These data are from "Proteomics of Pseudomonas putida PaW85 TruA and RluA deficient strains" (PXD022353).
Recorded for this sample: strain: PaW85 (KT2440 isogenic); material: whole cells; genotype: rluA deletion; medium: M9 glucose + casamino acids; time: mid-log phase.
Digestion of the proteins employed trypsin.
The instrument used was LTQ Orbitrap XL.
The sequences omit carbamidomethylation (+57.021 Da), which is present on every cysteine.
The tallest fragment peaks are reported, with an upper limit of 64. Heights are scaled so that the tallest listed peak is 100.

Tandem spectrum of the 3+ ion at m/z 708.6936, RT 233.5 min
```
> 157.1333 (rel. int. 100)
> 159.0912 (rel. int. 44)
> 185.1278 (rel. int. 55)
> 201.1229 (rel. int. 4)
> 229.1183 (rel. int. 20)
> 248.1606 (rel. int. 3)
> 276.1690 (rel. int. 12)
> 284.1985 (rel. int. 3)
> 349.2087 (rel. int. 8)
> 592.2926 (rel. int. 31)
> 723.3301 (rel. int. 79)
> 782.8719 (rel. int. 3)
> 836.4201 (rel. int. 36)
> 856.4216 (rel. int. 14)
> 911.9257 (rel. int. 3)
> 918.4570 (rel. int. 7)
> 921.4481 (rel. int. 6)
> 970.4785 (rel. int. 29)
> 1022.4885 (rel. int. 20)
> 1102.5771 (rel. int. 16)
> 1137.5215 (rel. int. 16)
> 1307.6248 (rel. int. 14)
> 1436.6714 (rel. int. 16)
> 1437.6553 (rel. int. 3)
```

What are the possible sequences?
- AIVEFKEGLDWLMNETTK, probability 99%

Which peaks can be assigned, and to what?
248.1606 (y2), 349.2087 (y3), 592.2926 (y5), 723.3301 (y6), 836.4201 (y7), 1022.4885 (y8), 1137.5215 (y9), 1307.6248 (y11), 1436.6714 (y12), 856.4216 (y14^2), 970.4785 (y16^2), 185.1278 (b2), 284.1985 (b3), 1102.5771 (b10), 911.9257 (y15-18^2), 157.1333 (a2), 201.1229 (int VE-28), 229.1183 (int VE), 276.1690 (int FK), 159.0912 (imm(W))